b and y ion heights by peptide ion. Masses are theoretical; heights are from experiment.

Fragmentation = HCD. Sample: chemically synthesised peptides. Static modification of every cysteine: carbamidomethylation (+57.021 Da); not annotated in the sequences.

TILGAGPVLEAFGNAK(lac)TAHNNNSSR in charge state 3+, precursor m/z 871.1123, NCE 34
215.139	1.000 = b2
175.119	0.928 = y1
1000.456	0.834 = y9
828.371	0.603 = y7
1442.673	0.517 = y13
830.893	0.507 = y15^2
691.312	0.504 = y6
1200.572	0.490 = y10
899.408	0.471 = y8
895.414	0.384 = y16^2
951.956	0.367 = y17^2
1589.741	0.315 = y14
1660.779	0.271 = y15
1271.609	0.267 = y11
795.374	0.261 = y14^2
1199.099	0.228 = y23^2
1078.528	0.225 = y20^2
1789.821	0.218 = y16
1050.017	0.193 = y19^2
1142.557	0.188 = y22^2
577.269	0.185 = y5
721.840	0.178 = y13^2
463.226	0.158 = y4
1385.652	0.132 = y12
693.329	0.131 = y12^2
262.151	0.130 = y2
349.183	0.115 = y3
385.245	0.106 = b4

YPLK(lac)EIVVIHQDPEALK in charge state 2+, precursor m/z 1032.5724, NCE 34
557.329	1.000 = y5
261.123	0.520 = b2
1050.558	0.388 = y9
703.366	0.385 = b5
1248.695	0.380 = y11
937.474	0.378 = y8
574.324	0.308 = b4
1149.626	0.278 = y10
331.234	0.263 = y3
1361.779	0.216 = y12
147.113	0.211 = y1
816.450	0.202 = b6
374.207	0.198 = b3
1490.821	0.194 = y13
915.519	0.186 = b7
672.356	0.185 = y6
800.415	0.182 = y7
1507.816	0.166 = b12
260.197	0.109 = y2
575.317	0.101 = y10^2

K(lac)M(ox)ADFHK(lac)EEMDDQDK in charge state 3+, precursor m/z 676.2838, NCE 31
147.113	1.000 = y1
262.140	0.399 = y2
505.225	0.325 = y4
620.252	0.224 = y5
913.864	0.151 = y14^2
390.198	0.117 = y3
673.780	0.117 = y10^2
1009.378	0.093 = y8
574.258	0.090 = b8^2
818.350	0.087 = b6
751.293	0.074 = y6
534.223	0.065 = b4
747.314	0.063 = y11^2
1018.466	0.029 = b7
419.196	0.021 = b3
880.335	0.019 = y7
840.346	0.011 = y13^2
1276.551	0.010 = b9
681.291	0.008 = b5
1209.494	0.008 = y9

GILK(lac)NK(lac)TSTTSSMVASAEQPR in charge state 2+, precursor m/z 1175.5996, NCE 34
1451.679	1.000 = y14
1552.727	0.953 = y15
758.379	0.752 = y7
272.172	0.540 = y2
1263.600	0.492 = y12
1162.552	0.476 = y11
687.342	0.473 = y6
1364.647	0.443 = y13
1075.520	0.403 = y10
857.448	0.396 = y8
1752.843	0.292 = y16
400.230	0.288 = y3
1866.886	0.275 = y17
600.310	0.235 = y5
988.488	0.226 = y9
175.119	0.176 = y1
284.197	0.166 = b3
529.273	0.163 = y4
798.472	0.145 = b6
171.113	0.141 = b2
484.313	0.108 = b4
598.356	0.075 = b5
899.520	0.064 = b7

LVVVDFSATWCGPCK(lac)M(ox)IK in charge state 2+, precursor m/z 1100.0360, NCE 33
213.160	1.000 = b2
312.228	0.517 = b3
147.113	0.242 = y1
407.232	0.178 = y3

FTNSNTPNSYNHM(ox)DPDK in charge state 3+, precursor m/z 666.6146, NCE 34
359.193	1.000 = y3
667.278	0.513 = y11^2
1333.548	0.363 = y11
249.123	0.303 = b2
147.113	0.159 = y1
621.255	0.128 = y5
262.140	0.126 = y2
872.357	0.126 = y7
758.314	0.122 = y6
1122.452	0.121 = y9
717.801	0.120 = y12^2
474.219	0.117 = y4
818.339	0.105 = y14^2
1035.420	0.093 = y8
1236.495	0.072 = y10
875.360	0.066 = y15^2
618.751	0.052 = y10^2
774.823	0.036 = y13^2
518.214	0.036 = y8^2
561.730	0.033 = y9^2
363.166	0.031 = b3
925.884	0.030 = y16^2
926.366	0.023 = b16^2
665.289	0.020 = b6
1434.595	0.019 = y12
379.661	0.017 = y6^2
450.198	0.014 = b4
1548.638	0.011 = y13

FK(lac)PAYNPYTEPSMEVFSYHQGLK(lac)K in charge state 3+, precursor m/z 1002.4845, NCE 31
348.192	1.000 = b2
1330.112	0.643 = b22^2
1107.033	0.518 = y18^2
1329.631	0.368 = y22^2
1722.852	0.229 = y14
1032.547	0.215 = y8
1179.616	0.165 = y9
976.975	0.153 = y16^2
1164.054	0.150 = y19^2
861.930	0.144 = y14^2
517.334	0.142 = y4
347.229	0.114 = y2
782.452	0.113 = y6
1058.506	0.098 = y17^2
516.282	0.088 = b4
1407.727	0.087 = y11
147.113	0.082 = y1
945.515	0.079 = y7
516.777	0.068 = y8^2
1245.586	0.068 = y20^2
679.345	0.059 = b5
590.311	0.053 = y9^2
645.393	0.048 = y5
1952.942	0.040 = y16
460.313	0.029 = y3
793.388	0.020 = b6
1851.895	0.019 = y15
926.451	0.018 = y15^2
1625.799	0.010 = y13
1283.594	0.008 = b10
391.730	0.007 = y6^2
1278.684	0.007 = y10
642.301	0.006 = b10^2

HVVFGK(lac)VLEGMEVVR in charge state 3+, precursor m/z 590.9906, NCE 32
690.360	1.000 = y6
819.403	0.711 = y7
740.409	0.693 = b6
175.119	0.570 = y1
839.477	0.450 = b7
932.487	0.405 = y8
336.203	0.291 = b3
502.298	0.259 = y4
370.708	0.224 = b6^2
420.242	0.173 = b7^2
237.135	0.162 = b2
633.339	0.157 = y5
1031.555	0.141 = y9
483.271	0.130 = b4
274.187	0.113 = y2
540.293	0.079 = b5
373.256	0.073 = y3
466.747	0.049 = y8^2
1138.625	0.036 = b10
1081.604	0.034 = b9
635.337	0.027 = b11^2
952.561	0.017 = b8
410.205	0.016 = y7^2
1269.666	0.005 = b11
817.453	0.005 = y14^2
541.306	0.005 = b9^2

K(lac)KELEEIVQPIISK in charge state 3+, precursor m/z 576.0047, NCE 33
557.366	1.000 = y5
829.430	0.951 = b6
942.514	0.533 = b7
784.493	0.349 = y7
347.229	0.270 = y3
700.388	0.254 = b5
234.145	0.243 = y2
571.345	0.171 = b4
685.424	0.163 = y6
147.113	0.160 = y1
1041.583	0.098 = b8
458.261	0.095 = b3
329.218	0.073 = b2
279.186	0.060 = y5^2
897.577	0.060 = y8
415.219	0.057 = b6^2
460.313	0.057 = y4
350.697	0.042 = b5^2
1026.619	0.026 = y9
1169.641	0.022 = b9
471.761	0.014 = b7^2
286.176	0.005 = b4^2

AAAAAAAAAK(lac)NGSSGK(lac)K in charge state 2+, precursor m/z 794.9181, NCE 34
347.229	1.000 = y2
214.119	0.671 = b3
147.113	0.415 = y1
285.156	0.413 = b4
356.193	0.364 = b5
427.230	0.320 = b6
498.267	0.211 = b7
569.304	0.114 = b8
749.379	0.114 = y7
1185.586	0.105 = b14
640.341	0.100 = b9
143.081	0.079 = b2
949.495	0.051 = y8
1233.643	0.039 = y12
506.265	0.033 = b12^2
404.250	0.030 = y3

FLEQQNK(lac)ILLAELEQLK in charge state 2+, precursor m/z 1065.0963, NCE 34
1056.630	1.000 = y9
261.160	0.876 = b2
830.462	0.873 = y7
943.546	0.701 = y8
630.382	0.581 = y5
1169.714	0.543 = y10
517.298	0.524 = y4
759.425	0.464 = y6
388.255	0.402 = y3
390.202	0.327 = b3
260.197	0.274 = y2
1369.830	0.211 = y11
1483.873	0.209 = y12
147.113	0.180 = y1
960.479	0.170 = b7
518.261	0.165 = b4
646.320	0.147 = b5
760.362	0.105 = b6
1073.563	0.077 = b8
1611.932	0.053 = y13
1186.647	0.044 = b9
593.827	0.027 = b9^2
537.285	0.021 = b8^2
1739.990	0.014 = y14
870.499	0.012 = y14^2
1869.996	0.012 = b15